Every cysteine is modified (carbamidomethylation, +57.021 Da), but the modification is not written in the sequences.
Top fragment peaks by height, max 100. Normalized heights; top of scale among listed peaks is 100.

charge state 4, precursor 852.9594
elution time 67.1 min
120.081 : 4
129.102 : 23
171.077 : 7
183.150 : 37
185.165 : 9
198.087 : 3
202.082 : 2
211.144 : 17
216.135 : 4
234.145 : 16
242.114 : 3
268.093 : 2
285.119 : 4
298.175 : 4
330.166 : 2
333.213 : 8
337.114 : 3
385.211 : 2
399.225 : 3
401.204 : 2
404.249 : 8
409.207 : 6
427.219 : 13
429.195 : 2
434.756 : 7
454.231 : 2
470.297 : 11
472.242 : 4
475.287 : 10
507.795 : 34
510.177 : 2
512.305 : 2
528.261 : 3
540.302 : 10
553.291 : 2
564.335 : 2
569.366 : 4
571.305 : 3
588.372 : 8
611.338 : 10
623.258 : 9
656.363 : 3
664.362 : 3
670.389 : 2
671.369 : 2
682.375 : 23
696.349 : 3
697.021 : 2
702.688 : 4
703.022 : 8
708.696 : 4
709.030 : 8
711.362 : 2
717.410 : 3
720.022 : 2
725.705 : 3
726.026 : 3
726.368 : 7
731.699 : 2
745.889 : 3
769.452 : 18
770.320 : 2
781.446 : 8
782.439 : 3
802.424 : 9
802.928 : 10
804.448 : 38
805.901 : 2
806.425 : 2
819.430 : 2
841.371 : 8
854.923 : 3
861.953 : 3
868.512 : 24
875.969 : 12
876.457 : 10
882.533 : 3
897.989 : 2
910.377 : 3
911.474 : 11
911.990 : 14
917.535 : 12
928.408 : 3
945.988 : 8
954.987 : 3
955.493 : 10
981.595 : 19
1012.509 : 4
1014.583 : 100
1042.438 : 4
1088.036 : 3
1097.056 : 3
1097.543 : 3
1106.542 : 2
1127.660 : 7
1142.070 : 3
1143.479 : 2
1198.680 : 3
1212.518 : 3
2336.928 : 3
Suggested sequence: VLKEVEAVIPDHCIFASNTSALPISEIAAVSK (confident, 99%)
Mods: only the fixed ones
Precursor error: +2.2 ppm
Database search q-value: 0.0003
Protein: Trifunctional enzyme subunit alpha, mitochondrial (HADHA, P40939)
Measured neutral mass: 3407.808 Da
Residues the ladder does not order: V1-E4, E6-A7, P10-C13, N18-T19, S20-A21, S31-K32
Peak annotations: Imm-F (120.081) | y1-H2O (129.102) | int(IP-CO) (183.150) | a2 (185.165) | int(SN) (202.082) | int(IP) (211.144) | y2-H2O (216.135) | y2 (234.145) | int(PIS) (298.175) | int(ISE) (330.166) | y3 (333.213) | int(VEAV) (399.225) | int(SEIA) (401.204) | y4 (404.249) | int(PISE) (427.219) | int(EVEA) (429.195) | b8 2+ (434.756) | b4 (470.297) | y5 (475.287) | y10 2+ (507.795) | int(PDHC) (510.177) | int(PISEI) (540.302) | y11 2+ (564.335) | b5 (569.366) | y6 (588.372) | int(PISEIA) (611.338) | int(PDHCI) (623.258) | b19 3+ (708.696) | b19 3+ M+1 (709.030) | y7 (717.410) | b13 2+ (745.889) | b7 (769.452) | b14 2+ (802.424) | b14 2+ M+1 (802.928) | y8 (804.448) | b8 (868.512) | b15 2+ (875.969) | b16 2+ (911.474) | y9 (917.535) | b17-H2O 2+ (945.988) | b17 2+ (954.987) | b9 (981.595) | y10 (1014.583) | b20-H2O 2+ (1097.056) | b20-NH3 2+ (1097.543) | y11 (1127.660)

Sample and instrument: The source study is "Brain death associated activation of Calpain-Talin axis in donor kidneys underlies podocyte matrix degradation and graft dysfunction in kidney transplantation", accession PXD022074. The sample originates from Homo sapiens. Sample details: run type: fraction series; material: kidney cortex biopsy, pooled; fraction: gel slice 10. Proteins were proteolysed with trypsin. Note that the instrument was Q Exactive HF.